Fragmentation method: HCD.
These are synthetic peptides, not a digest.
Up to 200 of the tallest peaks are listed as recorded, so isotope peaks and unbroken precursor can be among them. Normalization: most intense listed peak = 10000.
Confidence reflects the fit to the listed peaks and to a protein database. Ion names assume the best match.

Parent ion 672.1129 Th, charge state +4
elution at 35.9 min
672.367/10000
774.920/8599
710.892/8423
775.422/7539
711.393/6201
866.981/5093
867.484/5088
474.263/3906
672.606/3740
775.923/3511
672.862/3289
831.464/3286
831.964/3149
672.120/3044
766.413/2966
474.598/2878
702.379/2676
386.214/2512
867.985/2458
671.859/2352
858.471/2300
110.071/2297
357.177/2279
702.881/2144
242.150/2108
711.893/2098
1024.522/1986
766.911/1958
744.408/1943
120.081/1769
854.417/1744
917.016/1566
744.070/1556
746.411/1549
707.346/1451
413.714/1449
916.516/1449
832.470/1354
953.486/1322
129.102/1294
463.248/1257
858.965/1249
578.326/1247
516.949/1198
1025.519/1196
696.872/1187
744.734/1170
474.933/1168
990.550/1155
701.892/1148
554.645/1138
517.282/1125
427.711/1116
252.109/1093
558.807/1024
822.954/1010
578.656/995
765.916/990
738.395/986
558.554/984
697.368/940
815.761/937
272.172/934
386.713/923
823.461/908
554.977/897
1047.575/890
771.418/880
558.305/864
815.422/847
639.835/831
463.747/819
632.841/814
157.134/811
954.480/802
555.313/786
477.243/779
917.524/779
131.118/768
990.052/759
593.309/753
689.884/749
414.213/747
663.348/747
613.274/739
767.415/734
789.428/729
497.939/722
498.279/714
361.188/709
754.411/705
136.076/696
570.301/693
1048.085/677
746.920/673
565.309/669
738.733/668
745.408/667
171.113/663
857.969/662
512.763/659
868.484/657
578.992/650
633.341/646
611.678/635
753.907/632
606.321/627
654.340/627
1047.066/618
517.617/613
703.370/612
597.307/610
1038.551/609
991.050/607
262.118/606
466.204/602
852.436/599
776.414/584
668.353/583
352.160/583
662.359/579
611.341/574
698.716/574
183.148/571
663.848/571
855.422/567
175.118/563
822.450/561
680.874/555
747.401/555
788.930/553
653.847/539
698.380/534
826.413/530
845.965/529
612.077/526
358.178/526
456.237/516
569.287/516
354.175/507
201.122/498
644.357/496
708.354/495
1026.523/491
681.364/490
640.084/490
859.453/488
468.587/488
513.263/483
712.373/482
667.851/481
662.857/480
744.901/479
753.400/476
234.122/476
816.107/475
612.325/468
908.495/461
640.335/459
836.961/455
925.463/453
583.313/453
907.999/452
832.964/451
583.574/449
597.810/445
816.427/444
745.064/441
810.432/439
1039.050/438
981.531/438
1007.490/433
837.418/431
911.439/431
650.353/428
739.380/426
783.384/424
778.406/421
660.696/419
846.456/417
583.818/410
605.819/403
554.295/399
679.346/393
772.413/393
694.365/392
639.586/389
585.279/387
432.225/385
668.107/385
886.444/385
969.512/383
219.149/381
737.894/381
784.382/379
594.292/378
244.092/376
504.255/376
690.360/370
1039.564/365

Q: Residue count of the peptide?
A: The peptide is 25 residues long.

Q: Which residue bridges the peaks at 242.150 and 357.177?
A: That is a gap of 115.027, so it matches aspartate (D) (residue mass 115.027).

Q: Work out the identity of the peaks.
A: 110.071 imm. H, 120.081 imm. F, 171.113 internal VA, 175.118 y1, 234.122 internal NF-CO, 242.150 b2, 244.092 internal QD, 252.109 internal HN, 262.118 internal NF, 272.172 y2, 352.160 internal DVH, 354.175 b6++, 357.177 b3, 358.178 b3 iso1, 361.188 internal NFV, 386.214 y7++, 386.713 y7++ iso1, 427.711 b7++, 432.225 internal NFVA, 466.204 internal DVHN, 474.263 y13+++, 474.598 y13+++ iso1, 474.933 y13+++ iso2, 477.243 b8++, 497.939 y14+++, 498.279 y14+++ iso1, 504.255 b9-NH3++, 512.763 b9++, 513.263 b9++ iso1, 516.949 y15+++, 517.282 y15+++ iso1, 517.617 y15+++ iso2, 554.645 y16+++, 554.977 y16+++ iso1, 555.313 y16+++ iso2, 565.309 a5, 570.301 y10++, 578.326 y17+++, 578.656 y17+++ iso1, 578.992 y17+++ iso2, 593.309 b5, 597.307 y11-NH3++, 597.810 y11-NH3++ iso1, 605.819 y11++, 611.341 y18+++, 611.678 y18+++ iso1, 653.847 y12-NH3++, 662.359 y12++, 662.857 y12++ iso1, 667.851 p-NH3++++, 668.107 p-NH3++++ iso1, 668.353 p-NH3++++ iso2, 698.380 y20+++, 698.716 y20+++ iso1, 701.892 y13-H2O++, 702.379 y13-NH3++, 702.881 y13-NH3++ iso1, 707.346 b6, 708.354 b6 iso1, 710.892 y13++, 711.393 y13++ iso1, 711.893 y13++ iso2, 737.894 y14-NH3++, 738.395 b14++, 744.070 y21+++, 744.408 y21+++ iso1, 746.411 y14++, 746.920 y14++ iso1, 753.400 b22+++, 765.916 y15-H2O++, 766.413 y15-NH3++, 766.911 y15-NH3++ iso1, 767.415 y15-NH3++ iso2, 771.418 y7, 774.920 y15++, 775.422 y15++ iso1, 775.923 y15++ iso2, 815.422 y23+++, 815.761 y23+++ iso1, 822.450 b16++, 822.954 y16-NH3++, 823.461 y16-NH3++ iso1, 831.464 y16++, 831.964 y16++ iso1, 832.470 y16++ iso2, 832.964 y16++ iso3, 854.417 b7, 855.422 b7 iso1, 857.969 y17-H2O++, 858.471 y17-NH3++, 858.965 y17-NH3++ iso1, 866.981 y17++, 867.484 y17++ iso1, 867.985 y17++ iso2, 868.484 y17++ iso3, 886.444 y8, 907.999 y18-NH3++, 908.495 y18-NH3++ iso1, 916.516 y18++, 917.016 y18++ iso1, 917.524 y18++ iso2, 953.486 b8, 981.531 y19-NH3++, 990.052 y19++, 990.550 y19++ iso1, 991.050 y19++ iso2, 1007.490 b9-NH3, 1024.522 b9, 1025.519 b9 iso1, 1026.523 b9 iso2, 1038.551 y20-NH3++, 1039.050 y20-NH3++ iso1, 1047.066 y20++, 1047.575 y20++ iso1, 1048.085 y20++ iso2

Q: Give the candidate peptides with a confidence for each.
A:
1. LQDVHNFVALGAPLAPRDAGSQRPR	0.99

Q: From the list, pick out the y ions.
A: y1, y2, y7, y8, y10, y11, y12, y13, y14, y15, y16, y17, y18, y19, y20, y21 and y23.

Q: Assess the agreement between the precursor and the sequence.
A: Calculated m/z: 672.1138; error: -1.3 ppm.